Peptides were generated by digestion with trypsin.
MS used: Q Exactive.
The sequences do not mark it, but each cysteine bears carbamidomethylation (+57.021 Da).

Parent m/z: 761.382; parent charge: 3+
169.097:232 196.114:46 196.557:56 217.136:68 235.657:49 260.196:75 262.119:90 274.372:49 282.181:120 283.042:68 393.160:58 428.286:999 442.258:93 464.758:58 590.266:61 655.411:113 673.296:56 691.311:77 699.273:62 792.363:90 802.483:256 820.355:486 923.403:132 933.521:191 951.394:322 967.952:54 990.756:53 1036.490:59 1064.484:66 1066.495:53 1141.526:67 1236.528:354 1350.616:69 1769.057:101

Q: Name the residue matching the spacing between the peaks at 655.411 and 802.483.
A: The separation is 147.072, consistent with phenylalanine (F) at residue mass 147.068.

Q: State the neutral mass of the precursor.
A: With 1.00728 as the proton mass, (m/z − 1.00728) × 3 = 2281.124 Da.

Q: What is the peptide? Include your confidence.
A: NRDGFTEMLGDLMFNIPAIK [near certain, 99%]

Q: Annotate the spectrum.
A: internal PA 169.097, y2 260.196, internal FN 262.119, internal IPA 282.181, internal MFN 393.160, y4 428.286, b5 590.266, y6 655.411, b6-H2O 673.296, b6 691.311, a7 792.363, y7 802.483, b7 820.355, a8 923.403, y8 933.521, b8 951.394, a9 1036.490, b9 1064.484, b11 1236.528

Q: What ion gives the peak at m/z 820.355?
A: The ion b7 gives the peak at m/z 820.355; it corresponds to the first 7 residues (NRDGFTE), charge 1+.

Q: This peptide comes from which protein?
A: Carboxylesterase type B domain-containing protein (A0A671U713), residues 813 to 832; it is shared, with other genes numbering 7.